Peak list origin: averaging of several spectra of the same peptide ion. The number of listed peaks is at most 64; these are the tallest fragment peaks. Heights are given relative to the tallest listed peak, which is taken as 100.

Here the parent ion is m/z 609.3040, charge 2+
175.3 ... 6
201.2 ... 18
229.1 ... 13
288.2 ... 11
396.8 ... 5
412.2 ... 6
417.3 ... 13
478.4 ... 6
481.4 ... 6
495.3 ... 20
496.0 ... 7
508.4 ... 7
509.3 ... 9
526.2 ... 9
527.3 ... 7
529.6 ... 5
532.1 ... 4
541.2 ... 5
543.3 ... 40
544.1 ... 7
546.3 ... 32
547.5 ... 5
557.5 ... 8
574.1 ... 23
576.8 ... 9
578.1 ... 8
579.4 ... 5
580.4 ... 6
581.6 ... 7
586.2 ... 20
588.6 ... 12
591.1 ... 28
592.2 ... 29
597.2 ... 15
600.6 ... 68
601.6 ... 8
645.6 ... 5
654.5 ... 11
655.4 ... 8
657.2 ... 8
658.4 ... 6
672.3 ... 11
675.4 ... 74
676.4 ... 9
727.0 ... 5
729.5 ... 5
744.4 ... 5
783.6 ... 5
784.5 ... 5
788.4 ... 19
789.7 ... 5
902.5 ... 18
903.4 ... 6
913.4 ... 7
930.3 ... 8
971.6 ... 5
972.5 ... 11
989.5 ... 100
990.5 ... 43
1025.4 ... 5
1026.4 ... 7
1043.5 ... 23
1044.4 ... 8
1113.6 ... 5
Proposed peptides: {"DISNLEEEIR": "very high, 99%"}
Modified residues: none
Calculated mass: 1216.5935 Da
Protein match: DNA repair protein rad50 (rad50, Q9UTJ8)
Taxon: Schizosaccharomyces pombe
Residues whose order the peaks leave open: D1-I2
Identified fragments: 417.3 (y3); 546.3 (y4); 675.4 (y5); 788.4 (y6); 902.5 (y7); 989.5 (y8); 495.3 (y8²⁺); 229.1 (b2); 543.3 (b5); 672.3 (b6); 930.3 (b8); 1043.5 (b9); 971.6 (y8-H2O); 972.5 (y8-NH3); 412.2 (b4-H2O); 526.2 (b5-NH3); 913.4 (b8-NH3); 1025.4 (b9-H2O); 1026.4 (b9-NH3); 201.2 (a2); 288.2 (y2 or a3); 600.6 (precursor-H2O²⁺); 676.4 (y5+i); 903.4 (y7+i); 990.5 (y8+i); 1044.4 (b9+i)

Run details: Sample species: Schizosaccharomyces pombe. Fragmentation | CID. Expect fragment mass errors of up to 0.5 m/z.